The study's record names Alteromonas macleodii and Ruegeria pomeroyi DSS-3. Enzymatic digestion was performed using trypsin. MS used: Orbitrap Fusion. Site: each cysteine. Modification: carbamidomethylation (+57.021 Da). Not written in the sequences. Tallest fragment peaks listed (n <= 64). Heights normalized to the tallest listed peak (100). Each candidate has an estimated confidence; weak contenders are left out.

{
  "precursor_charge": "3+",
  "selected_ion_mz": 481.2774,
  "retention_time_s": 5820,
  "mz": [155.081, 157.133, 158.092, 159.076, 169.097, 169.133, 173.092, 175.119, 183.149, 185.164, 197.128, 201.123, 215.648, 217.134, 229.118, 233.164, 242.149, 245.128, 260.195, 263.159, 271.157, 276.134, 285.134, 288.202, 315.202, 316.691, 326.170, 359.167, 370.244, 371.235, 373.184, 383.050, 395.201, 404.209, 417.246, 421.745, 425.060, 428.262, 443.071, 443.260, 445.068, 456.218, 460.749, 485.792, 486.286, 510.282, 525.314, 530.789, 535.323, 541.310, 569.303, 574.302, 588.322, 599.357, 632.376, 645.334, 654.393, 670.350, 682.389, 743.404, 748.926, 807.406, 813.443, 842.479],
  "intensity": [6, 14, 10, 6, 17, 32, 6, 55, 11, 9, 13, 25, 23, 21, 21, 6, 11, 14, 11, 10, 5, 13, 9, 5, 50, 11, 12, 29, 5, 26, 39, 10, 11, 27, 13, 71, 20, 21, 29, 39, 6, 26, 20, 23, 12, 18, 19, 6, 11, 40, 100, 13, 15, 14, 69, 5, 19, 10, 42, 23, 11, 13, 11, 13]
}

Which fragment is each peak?
  260.195 y2 +LK
  535.323 y4 +FQ
  632.376 y5 +P
  316.691 y5 2+
  359.167 b3 +SRD
  456.218 b4 +P
  569.303 b5 +L
  682.389 b6 +L
  370.244 y3-H2O
  743.404 y6-NH3
  541.310 a5
  654.393 a6
  326.170 int DPL
  373.184 int QPF

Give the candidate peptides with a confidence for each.
SRDPLLQPFQLK 99%

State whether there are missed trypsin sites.
The count is 1, after R2.

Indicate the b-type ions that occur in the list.
b3, b4, b5 and b6.

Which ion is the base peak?
Peak at m/z 569.303, assigned b5: the first 5 residues (SRDPL), charge 1+.